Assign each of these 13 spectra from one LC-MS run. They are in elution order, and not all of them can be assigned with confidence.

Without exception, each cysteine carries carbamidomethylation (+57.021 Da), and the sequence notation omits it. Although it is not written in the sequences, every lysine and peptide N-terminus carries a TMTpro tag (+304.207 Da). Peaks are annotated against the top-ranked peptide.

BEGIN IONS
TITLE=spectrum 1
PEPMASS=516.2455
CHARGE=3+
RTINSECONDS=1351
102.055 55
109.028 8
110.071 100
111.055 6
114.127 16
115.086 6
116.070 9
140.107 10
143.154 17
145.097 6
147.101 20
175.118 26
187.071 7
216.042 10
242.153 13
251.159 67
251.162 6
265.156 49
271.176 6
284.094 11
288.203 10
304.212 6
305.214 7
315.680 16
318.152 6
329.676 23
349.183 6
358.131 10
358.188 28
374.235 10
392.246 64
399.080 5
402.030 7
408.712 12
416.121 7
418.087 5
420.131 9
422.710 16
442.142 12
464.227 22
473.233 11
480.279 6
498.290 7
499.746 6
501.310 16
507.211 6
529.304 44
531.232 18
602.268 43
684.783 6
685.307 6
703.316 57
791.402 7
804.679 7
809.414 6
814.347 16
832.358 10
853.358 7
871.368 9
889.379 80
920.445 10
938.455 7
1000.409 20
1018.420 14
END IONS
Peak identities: 102.06 immonium E; 110.07 immonium H; 175.12 y1; 187.07 int(EG); 216.04 immonium Y(ph); 265.16 b2^2; 271.18 y2-NH3; 288.20 y2; 305.21 tag ion; 329.68 b3^2; 349.18 b4-H2O^2; 358.19 b4^2; 392.25 b1; 416.12 int(TAY(ph)); 422.71 b5^2; 464.23 b6-H2O^2; 473.23 b6^2; 499.75 b7-H2O^2; 501.31 a2; 529.30 b2; 531.23 y3; 602.27 y4; 685.31 y5-H2O; 703.32 y5; 814.35 y6-H2O; 832.36 y6; 871.37 y7-H2O; 889.38 y7; 1000.41 y8-H2O; 1018.42 y8
Candidate: SHEGETAY(ph)IR
Reliability: firm
Lower-ranked matches: none
Residues whose order the peaks leave open: none

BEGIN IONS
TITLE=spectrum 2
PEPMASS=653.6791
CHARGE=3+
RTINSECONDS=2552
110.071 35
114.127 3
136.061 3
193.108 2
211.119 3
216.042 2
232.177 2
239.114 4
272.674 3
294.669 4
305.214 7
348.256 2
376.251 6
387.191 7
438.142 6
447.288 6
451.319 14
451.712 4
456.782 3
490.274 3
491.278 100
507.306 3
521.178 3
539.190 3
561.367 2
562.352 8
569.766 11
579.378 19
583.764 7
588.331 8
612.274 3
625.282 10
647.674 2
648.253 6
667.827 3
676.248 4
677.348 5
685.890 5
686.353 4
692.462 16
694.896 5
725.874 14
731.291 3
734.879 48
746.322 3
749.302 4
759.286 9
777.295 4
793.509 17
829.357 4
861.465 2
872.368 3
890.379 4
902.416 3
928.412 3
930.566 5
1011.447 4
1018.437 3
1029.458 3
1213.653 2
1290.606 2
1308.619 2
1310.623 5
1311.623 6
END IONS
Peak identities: 110.07 immonium H; 211.12 int(TH-CO); 216.04 immonium Y(ph); 239.11 int(TH); 305.21 tag ion; 348.26 a1; 376.25 b1; 438.14 int(PPY(ph)); 451.32 y1; 456.78 y5-H2O^2; 491.28 b2; 507.31 y6-H2O^2; 539.19 int(PPY(ph)T); 561.37 y2-H2O; 562.35 y2-NH3; 579.38 y2; 583.76 b7^2; 588.33 b3; 625.28 b8-H2O^2; 647.67 parent-H2O^3; 676.25 int(PPY(ph)TH); 677.35 y8-H2O^2; 686.35 y8^2; 692.46 y3; 725.87 y9-H2O^2; 734.88 y9^2; 777.30 int(PPY(ph)THT); 793.51 y4; 928.41 b5; 930.57 y5; 1011.45 b6-H2O; 1029.46 b6
Candidate: ADPPY(ph)THTIQK
Reliability: good
Lower-ranked matches: none
Residues whose order the peaks leave open: P4-Y5

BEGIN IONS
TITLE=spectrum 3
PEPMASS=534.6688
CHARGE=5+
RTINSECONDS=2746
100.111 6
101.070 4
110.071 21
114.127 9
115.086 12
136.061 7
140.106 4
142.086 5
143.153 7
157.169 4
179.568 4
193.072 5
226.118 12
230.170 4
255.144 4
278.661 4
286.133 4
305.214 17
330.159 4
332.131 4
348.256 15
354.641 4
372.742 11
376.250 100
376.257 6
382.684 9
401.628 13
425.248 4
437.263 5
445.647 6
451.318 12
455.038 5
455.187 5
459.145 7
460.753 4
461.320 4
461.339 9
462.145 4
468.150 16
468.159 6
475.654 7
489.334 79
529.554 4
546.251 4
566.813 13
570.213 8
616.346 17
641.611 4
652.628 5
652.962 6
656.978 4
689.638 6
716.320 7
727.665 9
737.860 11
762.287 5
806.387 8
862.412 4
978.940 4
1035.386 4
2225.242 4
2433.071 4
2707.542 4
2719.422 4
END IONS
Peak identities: 101.07 immonium Q; 110.07 immonium H; 226.12 int(PQ); 305.21 tag ion; 348.26 a1; 372.74 y3^2; 376.25 b1; 437.26 y4^2; 451.32 y1; 455.19 int(PQND); 461.34 a2; 489.33 b2; 566.81 y6^2; 570.21 int(PQNDD); 616.35 y7^2; 652.63 y12^3; 652.96 y12^3+i; 727.67 y14^3; 737.86 y8^2; 806.39 y9^2
Candidate: ALPQNDDHY(ph)VMQEHRK
Reliability: firm
Lower-ranked matches: none
Residues whose order the peaks leave open: P3-Q4, N5-D7, M11-Q12, H14-R15

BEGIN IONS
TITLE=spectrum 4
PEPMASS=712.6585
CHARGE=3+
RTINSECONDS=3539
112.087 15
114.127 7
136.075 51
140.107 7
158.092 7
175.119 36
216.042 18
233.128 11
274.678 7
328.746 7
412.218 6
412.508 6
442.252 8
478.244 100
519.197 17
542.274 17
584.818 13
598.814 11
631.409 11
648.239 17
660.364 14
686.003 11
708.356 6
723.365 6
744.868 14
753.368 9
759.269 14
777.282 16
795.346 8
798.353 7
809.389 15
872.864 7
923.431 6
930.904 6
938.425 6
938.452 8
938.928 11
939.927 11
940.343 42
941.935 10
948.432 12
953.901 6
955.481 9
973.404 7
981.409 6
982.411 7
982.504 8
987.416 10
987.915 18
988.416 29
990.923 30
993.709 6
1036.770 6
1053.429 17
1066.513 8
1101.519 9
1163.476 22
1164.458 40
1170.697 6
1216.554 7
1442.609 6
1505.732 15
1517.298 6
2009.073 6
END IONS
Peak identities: 112.09 immonium R-NH3; 136.08 immonium Y; 158.09 y1-NH3; 175.12 y1; 216.04 immonium Y(ph); 274.68 b2^2; 412.22 b4-NH3^2; 478.24 b5^2; 519.20 y3; 542.27 b6^2; 598.81 b7^2; 648.24 y4; 660.36 b3-NH3; 744.87 b9^2; 759.27 y5-H2O; 777.28 y5; 809.39 b10^2; 872.86 y12^2; 930.90 b11^2; 938.45 b5-NH3; 940.34 y6; 955.48 b5; 1053.43 y7; 1066.51 b6-NH3; 1163.48 y8-H2O; 1164.46 y8-NH3
Candidate: SREYDQLYEEY(ph)TR
Reliability: firm
Lower-ranked matches: none
Residues whose order the peaks leave open: E3-D5

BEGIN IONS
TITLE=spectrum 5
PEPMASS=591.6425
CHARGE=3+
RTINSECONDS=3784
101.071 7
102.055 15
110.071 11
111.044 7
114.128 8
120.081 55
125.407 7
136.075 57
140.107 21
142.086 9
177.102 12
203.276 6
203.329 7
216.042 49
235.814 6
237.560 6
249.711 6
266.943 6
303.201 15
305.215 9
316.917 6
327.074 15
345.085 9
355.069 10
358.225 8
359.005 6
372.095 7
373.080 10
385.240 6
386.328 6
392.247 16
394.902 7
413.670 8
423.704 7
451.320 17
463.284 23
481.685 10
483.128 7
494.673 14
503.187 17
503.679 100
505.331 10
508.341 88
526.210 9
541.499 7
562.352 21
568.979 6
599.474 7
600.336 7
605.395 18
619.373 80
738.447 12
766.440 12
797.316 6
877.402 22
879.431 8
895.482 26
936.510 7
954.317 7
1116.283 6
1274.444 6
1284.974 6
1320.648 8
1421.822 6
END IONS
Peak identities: 101.07 immonium Q; 102.06 immonium E; 136.08 immonium Y; 216.04 immonium Y(ph); 303.20 y3^2; 305.22 tag ion; 392.25 b1; 451.32 y1; 505.33 b2; 508.34 y2; 605.40 y3; 877.40 b4
Candidate: SIY(ph)EYQPGK
Reliability: firm
Lower-ranked matches: none
Residues whose order the peaks leave open: Y3-E4, Y5-Q6

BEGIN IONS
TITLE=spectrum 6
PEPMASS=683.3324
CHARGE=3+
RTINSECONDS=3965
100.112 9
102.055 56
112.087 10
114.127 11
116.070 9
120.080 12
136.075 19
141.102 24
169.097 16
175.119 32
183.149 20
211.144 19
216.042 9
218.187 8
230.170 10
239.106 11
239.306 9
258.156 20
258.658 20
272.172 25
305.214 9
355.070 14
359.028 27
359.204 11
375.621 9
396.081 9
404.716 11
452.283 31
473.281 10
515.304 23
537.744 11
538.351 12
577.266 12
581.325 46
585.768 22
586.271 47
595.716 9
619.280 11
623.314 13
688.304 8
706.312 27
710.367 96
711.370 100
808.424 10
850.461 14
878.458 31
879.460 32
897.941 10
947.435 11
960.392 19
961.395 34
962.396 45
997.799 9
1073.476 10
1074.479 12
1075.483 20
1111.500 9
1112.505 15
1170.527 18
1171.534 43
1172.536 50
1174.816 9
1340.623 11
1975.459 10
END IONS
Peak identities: 102.06 immonium E; 112.09 immonium R-NH3; 120.08 immonium F; 136.08 immonium Y; 175.12 y1; 216.04 immonium Y(ph); 258.16 y4^2; 272.17 y2; 305.21 tag ion; 452.28 b1; 515.30 y4; 581.33 b2; 585.77 y9^2; 710.37 b3; 850.46 a5; 878.46 b5; 879.46 b5+i; 960.39 y7; 1073.48 y8; 1074.48 y8+i; 1170.53 y9
Candidate: FEEPAPLSY(ph)DSRPR
Reliability: firm
Lower-ranked matches: none
Residues whose order the peaks leave open: P4-A5, S8-D10, S11-R12

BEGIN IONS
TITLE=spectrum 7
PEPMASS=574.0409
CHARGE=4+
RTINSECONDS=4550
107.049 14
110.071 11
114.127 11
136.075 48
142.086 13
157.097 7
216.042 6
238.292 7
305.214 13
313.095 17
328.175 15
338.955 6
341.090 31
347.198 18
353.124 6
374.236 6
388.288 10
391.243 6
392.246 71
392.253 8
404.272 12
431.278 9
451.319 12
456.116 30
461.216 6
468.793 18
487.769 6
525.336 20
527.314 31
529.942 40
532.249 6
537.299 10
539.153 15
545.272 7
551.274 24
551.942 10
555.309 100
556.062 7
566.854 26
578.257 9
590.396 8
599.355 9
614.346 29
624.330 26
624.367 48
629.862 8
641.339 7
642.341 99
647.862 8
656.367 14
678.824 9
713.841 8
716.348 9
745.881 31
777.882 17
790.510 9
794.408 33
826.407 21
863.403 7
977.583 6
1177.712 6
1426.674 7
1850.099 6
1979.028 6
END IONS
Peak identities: 136.08 immonium Y; 216.04 immonium Y(ph); 305.21 tag ion; 313.10 int(PY(ph)-CO); 341.09 int(PY(ph)); 392.25 b1; 404.27 y4^2; 451.32 y1; 456.12 int(PY(ph)D); 468.79 y5^2; 525.34 y6^2; 527.31 a2; 537.30 b2-H2O; 551.27 y10^3; 555.31 b2; 590.40 y2-NH3; 614.35 a3; 624.33 b3-H2O; 624.37 y8-CH4SO^2; 642.34 b3; 656.37 y8^2; 745.88 y9-CH4SO^2; 777.88 y9^2; 790.51 y4-NH3; 794.41 y10-CH4SO^2; 826.41 y10^2
Candidate: SYSPY(ph)DM(ox)LESIRK
Reliability: firm
Lower-ranked matches: none
Residues whose order the peaks leave open: D6-M7, S10-R12

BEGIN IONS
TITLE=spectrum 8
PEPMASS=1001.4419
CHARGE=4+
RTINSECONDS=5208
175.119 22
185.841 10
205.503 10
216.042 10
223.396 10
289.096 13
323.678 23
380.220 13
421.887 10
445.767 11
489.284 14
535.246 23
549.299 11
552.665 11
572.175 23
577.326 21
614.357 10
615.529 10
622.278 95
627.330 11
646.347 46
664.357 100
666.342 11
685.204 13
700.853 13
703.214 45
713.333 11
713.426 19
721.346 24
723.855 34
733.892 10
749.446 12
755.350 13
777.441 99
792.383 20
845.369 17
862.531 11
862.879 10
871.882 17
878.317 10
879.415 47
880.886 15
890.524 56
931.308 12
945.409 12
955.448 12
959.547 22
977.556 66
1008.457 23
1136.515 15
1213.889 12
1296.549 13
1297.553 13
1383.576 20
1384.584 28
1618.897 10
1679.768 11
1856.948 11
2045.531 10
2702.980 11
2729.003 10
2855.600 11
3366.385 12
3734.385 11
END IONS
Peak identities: 175.12 y1; 216.04 immonium Y(ph); 289.10 int(CQ); 535.25 y5; 572.18 int(PSSGY(ph)); 577.33 b3; 622.28 y6; 646.35 b4-H2O; 664.36 b4; 703.21 int(PSSGY(ph)M); 721.35 y7; 749.45 a5; 777.44 b5; 792.38 y8; 862.53 a6; 879.42 y9; 890.52 b6; 959.55 b7-H2O; 977.56 b7; 1008.46 y10; 1136.52 y11; 1296.55 y12; 1297.55 y12+i; 1383.58 y13; 1384.58 y13+i; 1679.77 b13
Candidate: GSQSLLSPSSGY(ph)MPMNQGNLGESCQESAVSGSSER
Reliability: fair
Lower-ranked matches: GSQSLLSPS(ph)SGYMPMNQGNLGESCQESAVSGSSER [speculative]; GSQSLLSPSS(ph)GYMPMNQGNLGESCQESAVSGSSER [speculative]
The site of the modification is ambiguous.

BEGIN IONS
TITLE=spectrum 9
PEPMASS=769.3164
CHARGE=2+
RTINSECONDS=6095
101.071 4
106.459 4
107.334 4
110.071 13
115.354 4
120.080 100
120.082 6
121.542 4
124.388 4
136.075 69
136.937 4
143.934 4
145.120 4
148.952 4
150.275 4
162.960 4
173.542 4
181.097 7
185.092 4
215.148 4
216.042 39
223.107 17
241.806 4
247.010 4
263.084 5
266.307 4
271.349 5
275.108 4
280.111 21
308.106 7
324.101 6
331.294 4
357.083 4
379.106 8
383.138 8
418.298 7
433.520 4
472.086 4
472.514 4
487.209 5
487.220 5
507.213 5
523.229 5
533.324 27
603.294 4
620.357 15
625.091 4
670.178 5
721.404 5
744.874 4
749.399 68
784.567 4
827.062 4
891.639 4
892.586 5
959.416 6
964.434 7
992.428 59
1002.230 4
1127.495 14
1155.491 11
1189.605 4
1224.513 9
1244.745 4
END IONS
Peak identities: 120.08 immonium F; 136.08 immonium Y; 216.04 immonium Y(ph); 223.11 y2; 280.11 int(CF-CO); 308.11 int(CF); 324.10 int(YC); 383.14 y3; 418.30 b1; 533.32 b2; 620.36 b3; 721.40 a4; 749.40 b4; 964.43 a5; 992.43 b5; 1127.50 a6; 1155.49 b6
Candidate: LDSEY(ph)YCFG
Reliability: firm
Lower-ranked matches: none
Residues whose order the peaks leave open: F8-G9

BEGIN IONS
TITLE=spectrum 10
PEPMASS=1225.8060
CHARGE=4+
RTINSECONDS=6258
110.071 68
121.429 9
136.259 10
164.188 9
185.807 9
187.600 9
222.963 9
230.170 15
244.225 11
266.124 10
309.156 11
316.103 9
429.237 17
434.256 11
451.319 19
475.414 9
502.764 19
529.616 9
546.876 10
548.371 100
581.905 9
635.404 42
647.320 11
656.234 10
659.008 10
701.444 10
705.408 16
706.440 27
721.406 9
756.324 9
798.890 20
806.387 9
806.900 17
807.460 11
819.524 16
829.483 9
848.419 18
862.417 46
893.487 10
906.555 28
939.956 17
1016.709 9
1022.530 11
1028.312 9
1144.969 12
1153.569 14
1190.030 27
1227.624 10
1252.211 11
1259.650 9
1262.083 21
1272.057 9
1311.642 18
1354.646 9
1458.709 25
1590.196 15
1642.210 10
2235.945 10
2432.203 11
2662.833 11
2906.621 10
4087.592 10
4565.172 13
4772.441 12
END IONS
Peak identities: 110.07 immonium H; 266.12 int(HQ); 434.26 b1; 451.32 y1; 548.37 y2; 635.40 y3; 656.23 int(PGPCED); 705.41 b4; 706.44 y4; 819.52 y5; 862.42 b13^2; 893.49 b6; 906.56 y6; 1022.53 b7; 1153.57 b8; 1190.03 b19^2; 1311.64 b10; 1458.71 b11
Candidate: ESLATSEMSAFHQPGPCEDPSCLTHGDYY(ph)DNLSLASPK
Reliability: tentative
Lower-ranked matches: ESLATSEMSAFHQPGPCEDPSCLTHGDY(ph)YDNLSLASPK [tentative]
The site of the modification is ambiguous.

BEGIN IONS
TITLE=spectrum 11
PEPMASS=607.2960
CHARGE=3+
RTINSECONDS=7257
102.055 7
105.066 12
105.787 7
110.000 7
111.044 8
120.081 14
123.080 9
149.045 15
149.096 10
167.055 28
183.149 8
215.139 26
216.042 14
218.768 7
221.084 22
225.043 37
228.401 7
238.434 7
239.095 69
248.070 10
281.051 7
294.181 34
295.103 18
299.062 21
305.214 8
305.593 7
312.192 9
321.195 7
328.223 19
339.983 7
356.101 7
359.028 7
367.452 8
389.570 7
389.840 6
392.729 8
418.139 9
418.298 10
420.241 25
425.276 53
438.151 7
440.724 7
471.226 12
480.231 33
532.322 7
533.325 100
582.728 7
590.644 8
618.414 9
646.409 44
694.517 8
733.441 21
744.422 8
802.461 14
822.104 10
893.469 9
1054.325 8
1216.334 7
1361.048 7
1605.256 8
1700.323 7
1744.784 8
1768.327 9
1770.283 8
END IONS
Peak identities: 102.06 immonium E; 215.14 y2-H3PO4; 295.10 y2-H2O; 305.21 tag ion; 328.22 y3-H3PO4; 420.24 b1; 425.28 y4-H3PO4; 533.33 b2; 618.41 a3; 646.41 b3; 733.44 b4; 893.47 b5
Candidate: DLLSCTSSEPLT(ph)L
Reliability: good
Lower-ranked matches: none
Residues whose order the peaks leave open: T6-L13

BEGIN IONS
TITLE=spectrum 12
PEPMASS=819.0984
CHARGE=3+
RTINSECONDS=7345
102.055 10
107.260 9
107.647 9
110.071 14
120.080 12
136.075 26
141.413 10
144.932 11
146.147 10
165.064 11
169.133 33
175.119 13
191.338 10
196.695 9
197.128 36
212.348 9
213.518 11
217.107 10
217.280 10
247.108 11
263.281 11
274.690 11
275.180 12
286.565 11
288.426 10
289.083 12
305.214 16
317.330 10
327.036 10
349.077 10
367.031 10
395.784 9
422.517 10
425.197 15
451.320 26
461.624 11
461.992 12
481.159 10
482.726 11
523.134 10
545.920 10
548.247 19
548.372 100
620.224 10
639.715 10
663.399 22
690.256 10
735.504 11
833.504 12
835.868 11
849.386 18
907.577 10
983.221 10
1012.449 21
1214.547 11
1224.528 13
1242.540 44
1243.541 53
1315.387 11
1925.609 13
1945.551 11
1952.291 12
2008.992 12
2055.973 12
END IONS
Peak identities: 102.06 immonium E; 120.08 immonium F; 136.08 immonium Y; 274.69 y2^2; 305.21 tag ion; 451.32 y1; 548.37 y2; 663.40 y3; 833.50 y5; 849.39 b4; 1012.45 b5; 1214.55 a7; 1224.53 b7-H2O; 1242.54 b7; 1243.54 b7+i
Candidate: FGPY(ph)YTEPVIAGLDPK
Reliability: good
Lower-ranked matches: none
Residues whose order the peaks leave open: F1-Y4, T6-E7, P8-A11, G12-L13

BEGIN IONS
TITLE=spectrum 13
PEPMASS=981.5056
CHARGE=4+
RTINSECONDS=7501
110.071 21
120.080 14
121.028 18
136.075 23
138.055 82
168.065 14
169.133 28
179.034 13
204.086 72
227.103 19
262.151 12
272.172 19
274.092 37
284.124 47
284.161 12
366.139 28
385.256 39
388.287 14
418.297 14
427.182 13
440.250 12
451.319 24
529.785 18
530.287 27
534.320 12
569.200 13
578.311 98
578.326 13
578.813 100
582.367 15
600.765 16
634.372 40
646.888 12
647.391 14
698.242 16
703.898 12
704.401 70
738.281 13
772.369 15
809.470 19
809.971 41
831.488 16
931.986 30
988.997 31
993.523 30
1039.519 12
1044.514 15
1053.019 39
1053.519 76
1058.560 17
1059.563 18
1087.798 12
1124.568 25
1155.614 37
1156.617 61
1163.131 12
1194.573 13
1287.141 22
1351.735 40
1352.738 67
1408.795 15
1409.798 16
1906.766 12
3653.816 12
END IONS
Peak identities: 136.08 immonium Y; 272.17 y2; 284.12 int(PEG); 385.26 y3; 418.30 b1; 529.79 y9^2; 569.20 int(DPIY(ph)); 578.31 y10^2; 578.81 y10^2+i; 582.37 b5^2; 634.37 b3; 646.89 b6^2; 647.39 b6^2+i; 698.24 int(PIY(ph)DE); 704.40 b7^2; 809.47 b9^2; 1044.51 b12-NH3^2; 1053.02 b12^2; 1053.52 b12^2+i; 1058.56 y9; 1059.56 y9+i; 1155.61 y10; 1194.57 b15^2; 1351.74 y12
Candidate: LTDPKEDPIY(ph)DEPEGLAPVPPQGLYDLPR
Reliability: good
Lower-ranked matches: none
Residues whose order the peaks leave open: T2-D3, P4-K5, P8-I9, Y10-E12, P13-G15, L16-A17, P18-V19, P21-D26, P28-R29

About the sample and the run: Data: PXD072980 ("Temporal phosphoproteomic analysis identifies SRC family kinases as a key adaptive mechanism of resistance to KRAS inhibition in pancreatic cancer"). Sample source (organism): Homo sapiens. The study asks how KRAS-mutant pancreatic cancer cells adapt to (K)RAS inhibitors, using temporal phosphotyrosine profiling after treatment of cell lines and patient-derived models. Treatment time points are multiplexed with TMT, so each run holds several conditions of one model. Sample conditions: strain: SU.86.86; material: pancreatic cancer cells. The protease here was trypsin. Mass spectrometer: Orbitrap Exploris 480. Fragmentation method: HCD.